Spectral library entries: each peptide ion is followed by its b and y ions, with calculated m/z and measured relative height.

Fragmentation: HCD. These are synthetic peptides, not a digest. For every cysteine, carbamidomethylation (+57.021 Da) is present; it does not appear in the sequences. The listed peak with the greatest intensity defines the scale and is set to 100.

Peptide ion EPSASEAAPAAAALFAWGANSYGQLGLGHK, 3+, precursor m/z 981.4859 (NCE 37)
'147.113','19' <y1>
'227.103','48' <b2>
'284.172','29' <y2>
'314.135','38' <b3>
'341.193','54' <y3>
'385.172','22' <b4>
'472.204','33' <b5>
'511.299','89' <y5>
'624.383','46' <y6>
'672.284','14' <b7>
'743.321','79' <b8>
'809.463','81' <y8>
'911.411','50' <b10>
'972.526','37' <y9>
'1053.485','23' <b12>
'1059.558','37' <y10>
'1124.522','42' <b13>
'1173.601','53' <y11>
'1244.638','28' <y12>
'1301.660','100' <y13>
'1487.739','48' <y14>
'1558.776','38' <y15>

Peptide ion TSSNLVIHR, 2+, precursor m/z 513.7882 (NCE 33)
'175.119','46' <y1>
'189.087','32' <b2>
'312.178','35' <y2>
'319.211','3' <y5 2+>
'376.232','5' <y6 2+>
'390.162','9' <b4>
'419.748','16' <y7 2+>
'425.262','81' <y3>
'463.264','18' <y8 2+>
'503.246','11' <b5>
'524.330','100' <y4>
'602.314','3' <b6>
'637.414','43' <y5>
'751.457','38' <y6>
'838.489','75' <y7>
'925.521','13' <y8>

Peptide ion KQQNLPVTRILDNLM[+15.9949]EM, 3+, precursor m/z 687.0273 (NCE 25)
'150.058','23' <y1>
'257.161','1' <b2>
'279.101','22' <y2>
'355.203','1' <b6 2+>
'385.219','1' <b3>
'404.737','1' <b7 2+>
'426.136','17' <y3>
'499.262','1' <b4>
'533.312','3' <b9 2+>
'539.220','3' <y4>
'589.854','4' <b10 2+>
'612.346','4' <b5>
'646.396','21' <b11 2+>
'653.263','1' <y5>
'703.909','13' <b12 2+>
'724.368','1' <y12 2+>
'760.931','42' <b13 2+>
'768.290','2' <y6>
'808.468','5' <b7>
'817.473','82' <b14 2+>
'890.991','100' <b15 2+>
'909.515','1' <b8>
'955.512','41' <b16 2+>

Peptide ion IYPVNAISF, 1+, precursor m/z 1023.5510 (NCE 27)
'166.086','2' <y1>
'253.118','3' <y2>
'277.155','24' <b2>
'366.202','5' <y3>
'374.207','18' <b3>
'473.276','9' <b4>
'551.282','6' <y5>
'587.319','9' <b5>
'658.356','94' <b6>
'747.404','100' <y7>
'771.440','48' <b7>
'858.472','6' <b8>
'910.467','11' <y8>